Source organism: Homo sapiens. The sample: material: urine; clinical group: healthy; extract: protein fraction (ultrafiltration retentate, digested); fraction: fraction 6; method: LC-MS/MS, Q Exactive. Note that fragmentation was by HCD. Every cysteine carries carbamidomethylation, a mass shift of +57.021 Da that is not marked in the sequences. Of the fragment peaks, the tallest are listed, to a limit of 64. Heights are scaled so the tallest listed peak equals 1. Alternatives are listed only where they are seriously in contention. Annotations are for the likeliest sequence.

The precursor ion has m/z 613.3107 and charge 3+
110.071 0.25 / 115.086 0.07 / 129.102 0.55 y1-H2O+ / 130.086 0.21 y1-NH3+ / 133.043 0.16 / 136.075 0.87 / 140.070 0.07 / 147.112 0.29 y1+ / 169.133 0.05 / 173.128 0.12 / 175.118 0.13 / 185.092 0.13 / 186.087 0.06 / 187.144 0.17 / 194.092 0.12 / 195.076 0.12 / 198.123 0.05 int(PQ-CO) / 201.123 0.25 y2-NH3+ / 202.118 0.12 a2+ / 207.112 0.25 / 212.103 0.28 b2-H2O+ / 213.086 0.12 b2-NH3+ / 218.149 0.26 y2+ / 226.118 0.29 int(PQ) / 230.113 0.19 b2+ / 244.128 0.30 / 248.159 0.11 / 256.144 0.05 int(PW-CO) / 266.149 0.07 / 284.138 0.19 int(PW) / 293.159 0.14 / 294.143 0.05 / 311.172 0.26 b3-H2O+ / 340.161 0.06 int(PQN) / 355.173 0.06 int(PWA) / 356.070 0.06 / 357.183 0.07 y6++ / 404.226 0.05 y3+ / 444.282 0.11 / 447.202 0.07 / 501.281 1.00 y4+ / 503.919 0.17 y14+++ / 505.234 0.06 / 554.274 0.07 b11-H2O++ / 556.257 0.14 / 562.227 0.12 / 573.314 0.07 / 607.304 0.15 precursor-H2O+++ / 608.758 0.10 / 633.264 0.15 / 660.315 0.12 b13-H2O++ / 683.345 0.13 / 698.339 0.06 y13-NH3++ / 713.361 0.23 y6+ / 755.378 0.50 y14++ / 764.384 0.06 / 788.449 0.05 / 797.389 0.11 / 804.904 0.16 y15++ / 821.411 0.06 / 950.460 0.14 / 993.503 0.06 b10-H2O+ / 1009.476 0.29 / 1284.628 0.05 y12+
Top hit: QTVPQNTGGKNPDPWAK, 99%
Modifications: none | Chemical formula: C80H124N24O26 | Calculated mass: 1836.9119 Da | Cleavages seen: 8 of 16 | Protein: Serotransferrin (TF, P02787)